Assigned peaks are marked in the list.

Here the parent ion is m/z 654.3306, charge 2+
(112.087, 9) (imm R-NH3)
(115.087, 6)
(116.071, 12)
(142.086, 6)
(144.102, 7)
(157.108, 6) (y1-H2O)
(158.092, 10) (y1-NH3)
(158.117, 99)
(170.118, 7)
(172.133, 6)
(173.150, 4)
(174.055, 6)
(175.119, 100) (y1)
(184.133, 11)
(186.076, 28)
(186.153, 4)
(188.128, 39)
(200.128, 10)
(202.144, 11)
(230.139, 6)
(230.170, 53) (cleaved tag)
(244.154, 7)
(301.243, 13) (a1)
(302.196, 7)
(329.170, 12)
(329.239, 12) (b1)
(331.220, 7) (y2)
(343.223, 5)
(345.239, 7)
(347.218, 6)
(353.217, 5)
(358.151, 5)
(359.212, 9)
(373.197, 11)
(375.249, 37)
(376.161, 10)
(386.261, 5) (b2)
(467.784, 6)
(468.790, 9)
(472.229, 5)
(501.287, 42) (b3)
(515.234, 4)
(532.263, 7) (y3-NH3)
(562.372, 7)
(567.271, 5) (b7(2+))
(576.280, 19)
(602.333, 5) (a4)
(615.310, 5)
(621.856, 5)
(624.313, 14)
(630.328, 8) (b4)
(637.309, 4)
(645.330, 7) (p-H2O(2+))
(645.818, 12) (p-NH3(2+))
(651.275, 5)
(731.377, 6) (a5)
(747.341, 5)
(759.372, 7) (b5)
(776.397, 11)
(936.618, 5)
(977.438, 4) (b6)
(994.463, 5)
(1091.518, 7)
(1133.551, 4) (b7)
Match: (tmt)-VGDEEW(diox)RR, 90%
Elemental formula: C52[13C]4H87N16[15N]O19; Theoretical neutral mass: 1306.6469 Da; Intensity explained: 39%; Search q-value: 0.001; Protein match: Titin (Ttn, A2ASS6); Protein's organism: Mus musculus; Neutral mass: 1306.647 Da; Residues whose order the peaks leave open: none

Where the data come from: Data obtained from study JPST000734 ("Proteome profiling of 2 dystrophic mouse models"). Species: Mus musculus. Muscle cryosections lysed in SDS, filter-aided digestion with trypsin, TMT10plex labelling, IPG-IEF pH 3.7-4.9 peptide fractionation; nanoLC C18 with DMSO/formic acid gradient, Q Exactive data-dependent top-5 HCD. Sample conditions: strain: C57BL/6 background; material: tibialis anterior muscle; health: mixed: healthy and Duchenne muscular dystrophy models; multiplexed genotypes: wild type, mdx, mdx52 (3 mice each); fraction: IEF fraction 57. Proteins were proteolysed with trypsin. The measurements used Q Exactive as the mass spectrometer and HCD for fragmentation.